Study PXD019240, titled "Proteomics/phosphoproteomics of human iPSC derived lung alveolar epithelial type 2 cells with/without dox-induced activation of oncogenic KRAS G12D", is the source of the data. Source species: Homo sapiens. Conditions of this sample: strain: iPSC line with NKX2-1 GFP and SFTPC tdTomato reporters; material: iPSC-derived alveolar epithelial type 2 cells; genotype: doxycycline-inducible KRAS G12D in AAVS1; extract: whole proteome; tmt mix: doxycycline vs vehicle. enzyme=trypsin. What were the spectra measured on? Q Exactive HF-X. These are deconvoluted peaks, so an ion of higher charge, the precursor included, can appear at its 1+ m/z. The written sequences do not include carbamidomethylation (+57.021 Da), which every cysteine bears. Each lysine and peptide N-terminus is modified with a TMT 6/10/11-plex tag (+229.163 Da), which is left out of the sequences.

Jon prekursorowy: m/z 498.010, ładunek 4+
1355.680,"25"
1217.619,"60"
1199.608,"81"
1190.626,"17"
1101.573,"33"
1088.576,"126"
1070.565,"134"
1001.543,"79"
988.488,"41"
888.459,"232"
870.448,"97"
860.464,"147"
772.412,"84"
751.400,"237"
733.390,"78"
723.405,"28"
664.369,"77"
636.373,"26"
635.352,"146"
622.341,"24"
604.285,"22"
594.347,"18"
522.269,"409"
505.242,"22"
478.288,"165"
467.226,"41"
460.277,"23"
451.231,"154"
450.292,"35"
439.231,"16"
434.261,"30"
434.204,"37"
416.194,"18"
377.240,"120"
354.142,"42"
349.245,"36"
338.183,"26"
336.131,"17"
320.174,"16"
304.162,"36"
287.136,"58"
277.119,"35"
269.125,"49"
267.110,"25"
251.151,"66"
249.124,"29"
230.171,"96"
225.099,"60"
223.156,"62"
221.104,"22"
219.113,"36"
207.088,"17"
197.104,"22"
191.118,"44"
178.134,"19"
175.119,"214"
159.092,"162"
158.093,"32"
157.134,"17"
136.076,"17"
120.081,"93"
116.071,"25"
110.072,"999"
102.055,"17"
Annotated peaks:
175.119 → y1 +R
304.162 → y2 +E
451.231 → y3 +F
522.269 → y4 +A
635.352 → y5 +L
772.412 → y6 +H
988.488 → y8 +SE
1101.573 → y9 +L
377.240 → b1 +F
478.288 → b2 +T
664.369 → b3 +W
751.400 → b4 +S
888.459 → b5 +H
1001.543 → b6 +L
1088.576 → b7 +S
1217.619 → b8 +E
158.093 → y1-NH3
287.136 → y2-NH3
434.204 → y3-NH3
505.242 → y4-NH3
460.277 → b2-H2O
733.390 → b4-H2O
870.448 → b5-H2O
1070.565 → b7-H2O
1199.608 → b8-H2O
349.245 → a1
450.292 → a2
636.373 → a3
723.405 → a4
860.464 → a5
191.118 → internal-AF-CO
197.104 → internal-SH-CO
207.088 → internal-SH-H2O
219.113 → internal-AF
223.156 → internal-HL-CO
225.099 → internal-SH
249.124 → internal-FE-CO
251.151 → internal-HL
267.110 → internal-EH
277.119 → internal-FE
320.174 → internal-SHL-H2O
336.131 → internal-SEH-H2O
338.183 → internal-SHL
354.142 → internal-SEH
467.226 → internal-HLSE
102.055 → imm(E)
110.072 → imm(H)
120.081 → imm(F)
159.092 → imm(W)
230.171 → whole tag
Peptide candidates:
#1 FTWSHLSEHLAFER (prob. 99%)
Mods: only the fixed ones
Monoisotopic mass: 1988.0107 Da
Share of listed intensity explained: 94%
Cleavages seen: 13 of 13
Organism: Homo sapiens
Precursor neutral mass: 1988.011 Da
Stretches of unproven order: none